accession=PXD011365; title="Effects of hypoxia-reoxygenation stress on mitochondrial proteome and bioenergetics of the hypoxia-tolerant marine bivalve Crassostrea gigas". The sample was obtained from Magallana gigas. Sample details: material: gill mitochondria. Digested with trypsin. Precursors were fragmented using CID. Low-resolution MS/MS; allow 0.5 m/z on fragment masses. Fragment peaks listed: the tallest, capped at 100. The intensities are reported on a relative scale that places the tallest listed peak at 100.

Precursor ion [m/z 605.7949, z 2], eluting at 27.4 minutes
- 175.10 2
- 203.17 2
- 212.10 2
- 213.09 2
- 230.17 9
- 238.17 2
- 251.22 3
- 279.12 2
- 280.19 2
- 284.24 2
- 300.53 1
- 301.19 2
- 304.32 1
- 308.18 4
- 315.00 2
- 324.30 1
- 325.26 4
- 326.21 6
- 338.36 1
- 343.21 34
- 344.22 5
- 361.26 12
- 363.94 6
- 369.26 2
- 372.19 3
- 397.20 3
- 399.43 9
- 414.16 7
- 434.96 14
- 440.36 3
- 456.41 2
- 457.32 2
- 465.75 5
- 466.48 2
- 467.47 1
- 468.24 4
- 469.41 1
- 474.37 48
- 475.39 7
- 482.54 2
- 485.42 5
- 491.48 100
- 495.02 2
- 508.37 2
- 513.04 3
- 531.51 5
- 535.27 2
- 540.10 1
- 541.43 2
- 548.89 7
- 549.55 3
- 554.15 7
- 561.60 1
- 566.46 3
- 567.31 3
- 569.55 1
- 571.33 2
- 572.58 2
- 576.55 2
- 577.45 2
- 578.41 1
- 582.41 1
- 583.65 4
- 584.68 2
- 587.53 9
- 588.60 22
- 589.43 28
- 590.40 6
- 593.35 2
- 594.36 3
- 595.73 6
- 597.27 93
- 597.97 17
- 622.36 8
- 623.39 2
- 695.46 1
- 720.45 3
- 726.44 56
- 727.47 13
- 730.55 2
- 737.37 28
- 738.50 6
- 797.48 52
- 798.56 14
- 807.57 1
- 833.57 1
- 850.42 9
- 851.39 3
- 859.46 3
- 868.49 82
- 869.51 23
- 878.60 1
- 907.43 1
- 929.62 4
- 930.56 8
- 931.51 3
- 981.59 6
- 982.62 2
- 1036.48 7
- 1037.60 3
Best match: NDIAAHDIGER (0.99)
Elemental formula: C49H79N17O19; Monoisotopic mass: 1209.5738 Da; Precursor error: +1.2 ppm; Intensity explained: 78%; Bond coverage: 9 of 10; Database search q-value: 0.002; Order taken from the database: G9-E10
Identified fragments:
mz,ion
491.48,y_9²⁺
597.27,precursor-H2O²⁺
868.49,y_8
726.44,y_6
797.48,y_7
474.37,y_4
343.21,b_3
589.43,y_5
737.37,b_7
869.51,y_8 M+1
798.56,y_7 M+1
434.96,y_8²⁺
727.47,y_6 M+1
361.26,y_3
399.43,y_7²⁺
230.17,b_2
850.42,b_8
622.36,b_6
1036.48,b_10
414.16,b_4
548.89,y_10²⁺
475.39,y_4 M+1
326.21,b_3-NH3
981.59,y_9
590.40,y_5 M+1
738.50,b_7 M+1
485.42,b_5
325.26,b_3-H2O
468.24,b_5-NH3
1037.60,b_10 M+1
397.20,b_4-NH3
720.45,b_7-NH3
594.36,a_6
623.39,b_6 M+1
571.33,y_5-H2O
982.62,y_9 M+1
469.41,b_5-NH3 M+1